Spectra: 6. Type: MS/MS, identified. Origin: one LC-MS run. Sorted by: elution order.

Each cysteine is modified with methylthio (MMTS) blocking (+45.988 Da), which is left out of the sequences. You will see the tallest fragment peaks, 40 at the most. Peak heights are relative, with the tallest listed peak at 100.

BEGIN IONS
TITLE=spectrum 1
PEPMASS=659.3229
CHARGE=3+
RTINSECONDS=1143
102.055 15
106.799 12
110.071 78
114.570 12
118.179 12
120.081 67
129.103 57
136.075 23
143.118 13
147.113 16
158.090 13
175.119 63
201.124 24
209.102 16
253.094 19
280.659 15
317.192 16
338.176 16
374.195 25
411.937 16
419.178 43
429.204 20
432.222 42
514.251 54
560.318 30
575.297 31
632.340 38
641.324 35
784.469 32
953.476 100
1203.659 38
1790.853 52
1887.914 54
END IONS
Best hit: SPTVRPAEDFEADKDAAR via the M+1 peak - strong
Mods: none
Chemical formula: C83H131N25O31
Matched intensity: 48%
Annotated peaks: 102.06 (imm(E)); 120.08 (imm(F)); 158.09 (y(1)-NH3); 175.12 (y(1)); 201.12 (internal TV); 280.66 (y(5)++); 317.19 (y(3)); 338.18 (y(6)++); 429.20 (y(8)-H2O++); 432.22 (y(4)); 560.32 (y(5)); 953.48 (b(9)); 1790.85 (y(16)); 1887.91 (y(17))

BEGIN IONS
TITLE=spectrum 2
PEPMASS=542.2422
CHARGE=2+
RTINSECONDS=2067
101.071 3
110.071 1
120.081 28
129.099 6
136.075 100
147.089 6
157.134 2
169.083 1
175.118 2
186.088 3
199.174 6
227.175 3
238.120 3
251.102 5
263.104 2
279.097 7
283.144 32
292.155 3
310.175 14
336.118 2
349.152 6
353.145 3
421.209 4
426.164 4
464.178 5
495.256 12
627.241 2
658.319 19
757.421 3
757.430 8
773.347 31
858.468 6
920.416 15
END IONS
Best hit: YFDYGQYK - very strong
Mods: none
Chemical formula: C53H66N10O15
Mass error: -1.0 ppm
Matched intensity: 84%
Annotated peaks: 101.07 (imm(Q)); 120.08 (imm(F)); 136.08 (imm(Y)); 186.09 (internal GQ); 251.10 (internal DY-CO); 263.10 (internal FD); 279.10 (internal DY); 283.14 (a(2)); 310.18 (y(2)); 336.12 (internal DYG); 349.15 (internal YGQ); 421.21 (y(3)-NH3); 426.16 (b(3)); 464.18 (internal DYGQ); 495.26 (y(4)); 658.32 (y(5)); 773.35 (y(6)); 920.42 (y(7))

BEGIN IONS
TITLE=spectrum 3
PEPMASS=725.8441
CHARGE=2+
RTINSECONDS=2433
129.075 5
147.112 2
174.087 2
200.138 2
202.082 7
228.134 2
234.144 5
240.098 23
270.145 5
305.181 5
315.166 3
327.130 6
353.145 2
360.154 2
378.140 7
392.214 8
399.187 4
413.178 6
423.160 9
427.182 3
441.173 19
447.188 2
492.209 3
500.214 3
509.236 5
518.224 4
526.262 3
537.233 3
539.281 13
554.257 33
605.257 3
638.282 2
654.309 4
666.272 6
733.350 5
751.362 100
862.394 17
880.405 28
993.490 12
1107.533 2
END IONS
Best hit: QQSNLEPDFSASK - very strong
Mods: none
Chemical formula: C61H95N17O24
Mass error: +0.0 ppm
Matched intensity: 83%
Annotated peaks: 147.11 (y(1)); 174.09 (internal SN-CO); 200.14 (internal NL-CO); 202.08 (internal SN); 228.13 (internal NL); 234.14 (y(2)); 240.10 (b(2)-NH3); 305.18 (y(3)); 315.17 (internal SNL); 327.13 (b(3)-NH3); 360.15 (internal PDF); 392.21 (y(4)); 441.17 (b(4)-NH3); 447.19 (internal PDFS); 518.22 (internal PDFSA); 539.28 (y(5)); 554.26 (b(5)-NH3); 605.26 (internal PDFSAS); 654.31 (y(6)); 733.35 (y(7)-H2O); 751.36 (y(7)); 862.39 (y(8)-H2O); 880.41 (y(8)); 993.49 (y(9)); 1107.53 (y(10))

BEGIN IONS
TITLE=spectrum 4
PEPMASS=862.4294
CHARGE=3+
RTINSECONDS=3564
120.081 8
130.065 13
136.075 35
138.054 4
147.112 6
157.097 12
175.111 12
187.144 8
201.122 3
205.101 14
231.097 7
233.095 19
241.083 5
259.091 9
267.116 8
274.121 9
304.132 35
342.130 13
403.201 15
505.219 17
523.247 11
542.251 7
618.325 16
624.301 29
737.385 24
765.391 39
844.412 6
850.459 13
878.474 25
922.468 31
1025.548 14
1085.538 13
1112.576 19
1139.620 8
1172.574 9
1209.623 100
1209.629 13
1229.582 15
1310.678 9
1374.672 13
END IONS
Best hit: KYIGGTSSQYSTTPSFLFLNSER via the M+2 peak - strong
Mods: none
Chemical formula: C116H175N29O38
Matched intensity: 50%
Annotated peaks: 120.08 (imm(F)); 136.08 (imm(Y)); 618.33 (y(5)); 765.39 (y(6)); 844.41 (b(16)-H2O++); 878.47 (y(7)); 922.47 (b(9)); 1025.55 (y(8)); 1085.54 (b(10)); 1112.58 (y(9)); 1172.57 (b(11)); 1209.62 (y(10)); 1310.68 (y(11)); 1374.67 (b(13))

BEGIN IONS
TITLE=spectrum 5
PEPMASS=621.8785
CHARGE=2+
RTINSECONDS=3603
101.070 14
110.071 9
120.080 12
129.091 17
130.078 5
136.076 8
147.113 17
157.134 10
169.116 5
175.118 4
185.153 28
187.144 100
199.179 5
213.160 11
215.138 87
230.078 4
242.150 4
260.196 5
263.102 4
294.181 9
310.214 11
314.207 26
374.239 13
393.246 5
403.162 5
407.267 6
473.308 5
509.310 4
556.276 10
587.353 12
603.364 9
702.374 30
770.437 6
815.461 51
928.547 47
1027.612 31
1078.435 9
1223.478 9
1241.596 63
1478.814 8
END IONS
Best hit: TLVLLDNVNIK via the M+1 peak - very strong
Mods: none
Chemical formula: C56H100N14O17
Matched intensity: 62%
Annotated peaks: 147.11 (y(1)); 187.14 (a(2)); 213.16 (internal LV); 215.14 (b(2)); 230.08 (internal DN); 260.20 (y(2)); 294.18 (y(5)++); 314.21 (b(3)); 374.24 (y(3)); 473.31 (y(4)); 587.35 (y(5)); 702.37 (y(6)); 815.46 (y(7)); 928.55 (y(8)); 1027.61 (y(9))

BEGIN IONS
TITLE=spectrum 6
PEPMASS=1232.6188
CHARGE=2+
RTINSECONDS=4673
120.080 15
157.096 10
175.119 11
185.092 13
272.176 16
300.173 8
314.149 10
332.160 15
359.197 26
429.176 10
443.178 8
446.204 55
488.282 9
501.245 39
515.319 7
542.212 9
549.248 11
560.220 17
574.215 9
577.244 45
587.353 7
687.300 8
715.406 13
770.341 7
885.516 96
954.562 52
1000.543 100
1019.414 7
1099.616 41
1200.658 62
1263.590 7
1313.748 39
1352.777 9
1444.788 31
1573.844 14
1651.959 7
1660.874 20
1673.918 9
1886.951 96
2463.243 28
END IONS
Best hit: SPFNMPESEMLTVN[Deamidated]GIQVEAIR via the M+1 peak - strong
Mods: deamidation on N14
Chemical formula: C106H171N27O36S2
Matched intensity: 77%
Annotated peaks: 120.08 (imm(F)); 157.10 (a(2)); 175.12 (y(1)); 185.09 (b(2)); 314.15 (b(3)-H2O); 332.16 (b(3)); 429.18 (b(4)-NH3); 443.18 (internal PESE); 446.20 (b(4)); 488.28 (y(4)); 549.25 (a(5)); 560.22 (b(5)-NH3); 574.22 (internal PESEM); 577.24 (b(5)); 587.35 (y(5)); 687.30 (internal PESEML); 715.41 (y(6)); 885.52 (y(8)); 1000.54 (y(9)); 1019.41 (b(9)); 1099.62 (y(10)); 1200.66 (y(11)); 1313.75 (y(12)); 1444.79 (y(13)); 1573.84 (y(14)); 1660.87 (y(15)); 1886.95 (y(17))

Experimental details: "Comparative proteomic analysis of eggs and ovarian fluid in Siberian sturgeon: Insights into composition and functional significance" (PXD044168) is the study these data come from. The sample was taken from Acipenser baerii. Egg proteins extracted in urea/CHAPS lysis buffer; FASP digestion with TCEP/MMTS and trypsin; Evosep One 88 min gradient on C18 AQ column; Orbitrap Exploris 480 data-dependent acquisition, top 40, HCD NCE 30%. Enzyme used for proteolysis: trypsin. Mass spectrometer used: Orbitrap Exploris 480.